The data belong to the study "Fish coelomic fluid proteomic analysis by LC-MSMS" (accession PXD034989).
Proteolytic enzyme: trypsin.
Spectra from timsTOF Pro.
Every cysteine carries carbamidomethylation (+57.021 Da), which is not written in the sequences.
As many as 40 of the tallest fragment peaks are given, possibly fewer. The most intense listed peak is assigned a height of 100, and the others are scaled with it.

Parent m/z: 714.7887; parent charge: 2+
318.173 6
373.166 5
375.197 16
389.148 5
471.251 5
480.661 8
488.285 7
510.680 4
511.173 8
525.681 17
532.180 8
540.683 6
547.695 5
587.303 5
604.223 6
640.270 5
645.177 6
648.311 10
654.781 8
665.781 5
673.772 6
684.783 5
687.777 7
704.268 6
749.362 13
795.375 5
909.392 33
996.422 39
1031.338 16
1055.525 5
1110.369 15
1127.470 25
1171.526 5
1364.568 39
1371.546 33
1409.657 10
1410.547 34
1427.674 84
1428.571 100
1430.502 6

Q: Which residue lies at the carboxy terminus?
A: K = lysine.

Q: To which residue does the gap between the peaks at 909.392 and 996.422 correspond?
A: The observed gap, 87.030, agrees with the residue mass of serine (S), 87.032.

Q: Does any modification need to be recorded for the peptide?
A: Yes. Modification list: oxidation on M3.

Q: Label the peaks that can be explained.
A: [(318.173, "y3 +NGK"), (375.197, "y4 +G"), (488.285, "y5 +L"), (648.311, "y6 +C"), (749.362, "y7 +T"), (909.392, "y8 +C"), (996.422, "y9 +S"), (1127.470, "y10 +M"), (1371.546, "y12 +PM(ox)"), (471.251, "y5-NH3"), (1428.571, "precursor")]

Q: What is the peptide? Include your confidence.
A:
1. GPM(ox)MSCTCLGNGK - high, 90%
2. GPMM(ox)SCTCLGNGK - very low, 5%
The fragments leave the site open.